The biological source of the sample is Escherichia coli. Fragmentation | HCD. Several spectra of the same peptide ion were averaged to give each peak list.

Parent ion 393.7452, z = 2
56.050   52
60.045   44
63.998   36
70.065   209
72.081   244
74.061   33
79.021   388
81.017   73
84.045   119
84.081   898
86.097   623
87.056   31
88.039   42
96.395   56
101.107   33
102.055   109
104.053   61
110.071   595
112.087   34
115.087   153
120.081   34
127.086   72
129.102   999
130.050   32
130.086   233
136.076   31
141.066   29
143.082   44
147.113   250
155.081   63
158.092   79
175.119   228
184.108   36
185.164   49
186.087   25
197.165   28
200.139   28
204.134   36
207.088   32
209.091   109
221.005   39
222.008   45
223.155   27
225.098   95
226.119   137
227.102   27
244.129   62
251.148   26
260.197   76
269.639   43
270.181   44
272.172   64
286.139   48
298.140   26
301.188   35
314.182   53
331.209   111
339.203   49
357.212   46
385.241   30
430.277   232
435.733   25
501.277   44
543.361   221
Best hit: DKLVGVR
Confidence in the match: 98%
Molecular formula: C34H63N11O10
Bond coverage: 4 of 6
Stretches of unproven order: D1-K2, G5-V6
Matched peaks:
84.08 → imm(K-NH3)
86.10 → imm(L/I)
72.08 → imm(V)
430.28 → y4
175.12 → y1
543.36 → y5
226.12 → b2-H2O
331.21 → y3
158.09 → y1-NH3
244.13 → b2
314.18 → y3-NH3
339.20 → b3-H2O
357.21 → b3
270.18 → int. LVG
88.04 → a1
112.09 → imm(R-NH3)
101.11 → imm(K)
227.10 → b2-NH3